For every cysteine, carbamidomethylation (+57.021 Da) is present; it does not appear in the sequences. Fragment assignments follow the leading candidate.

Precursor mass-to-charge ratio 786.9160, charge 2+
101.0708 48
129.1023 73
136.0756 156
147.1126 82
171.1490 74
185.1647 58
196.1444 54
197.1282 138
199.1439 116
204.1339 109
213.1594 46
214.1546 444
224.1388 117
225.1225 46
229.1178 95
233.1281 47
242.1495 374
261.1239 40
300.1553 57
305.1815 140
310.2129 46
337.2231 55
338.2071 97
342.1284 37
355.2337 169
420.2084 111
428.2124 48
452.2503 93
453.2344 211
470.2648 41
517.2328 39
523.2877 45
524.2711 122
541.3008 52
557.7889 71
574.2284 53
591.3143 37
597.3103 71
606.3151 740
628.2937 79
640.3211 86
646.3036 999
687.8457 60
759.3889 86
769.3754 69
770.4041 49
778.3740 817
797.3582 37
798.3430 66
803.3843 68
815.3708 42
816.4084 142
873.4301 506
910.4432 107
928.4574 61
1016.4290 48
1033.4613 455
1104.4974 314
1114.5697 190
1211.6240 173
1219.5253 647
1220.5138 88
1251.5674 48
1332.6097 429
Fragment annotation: y1 at 147.11 | y5 at 640.32 | y6 at 803.38 | y9 at 1114.57 | y9²⁺ at 557.79 | y10 at 1211.62 | y10²⁺ at 606.32 | y11²⁺ at 687.85 | b2 at 199.14 | y1-H2O at 129.10 | y10-H2O²⁺ at 597.31 | a2 at 171.15 | immonium Y at 136.08
First choice: VVYPPTIYPVCHK (0.99)
Modified residues: only the fixed ones
Elemental formula: C75H113N17O18S
Calculated monoisotopic mass: 1571.8170 Da
Precursor mass error: +0.3 ppm
Cleavages seen: 6 of 12
Measured neutral mass: 1571.817 Da
Order not fixed by the main ion series: P5-I7, P9-H12
Likely also present: QLIDACGGLPEDTGK/2 at m/z 787.38, with y2 at 204.13 | b2 at 242.15 | y3 at 305.18 | b3 at 355.23 | y4 at 420.21 | b5 at 541.30 | y6 at 646.30 | y7 at 759.39 | b8 at 815.37 | y8 at 816.41 | y9 at 873.43 | b9 at 928.46 | y10 at 1033.46 | y11 at 1104.50 | y12 at 1219.53 | y13 at 1332.61

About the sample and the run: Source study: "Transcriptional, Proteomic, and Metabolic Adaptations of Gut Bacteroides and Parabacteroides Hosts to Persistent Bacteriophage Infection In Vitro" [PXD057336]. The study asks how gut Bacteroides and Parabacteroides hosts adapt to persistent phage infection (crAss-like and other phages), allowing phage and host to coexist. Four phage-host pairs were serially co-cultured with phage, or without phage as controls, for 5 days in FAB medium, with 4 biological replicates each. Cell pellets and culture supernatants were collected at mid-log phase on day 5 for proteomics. The enzyme used for digestion was trypsin. The mass spectrometer used was Orbitrap Exploris 480, with HCD as the fragmentation method.